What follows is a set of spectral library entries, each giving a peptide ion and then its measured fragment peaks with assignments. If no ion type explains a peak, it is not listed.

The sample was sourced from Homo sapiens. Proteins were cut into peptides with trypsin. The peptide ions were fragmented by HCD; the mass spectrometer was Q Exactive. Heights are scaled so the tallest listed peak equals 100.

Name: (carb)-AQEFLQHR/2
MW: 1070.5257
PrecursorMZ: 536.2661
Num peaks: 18
110.071 100 H immonium
112.086 10 R-17 immonium
115.049 26 b1
120.080 77 F immonium
158.092 16 y1-17
175.118 84 y1
226.082 11 b2-17
243.108 24 b2
295.147 12 y2-17
312.175 28 y2
372.148 21 b3
440.235 39 y3
470.737 20 y7-17^2+
479.249 10 y7^2+
527.752 39 precursor-17^2+
553.320 43 y4
700.387 56 y5
829.429 54 y6
Certainty: highly likely, 90%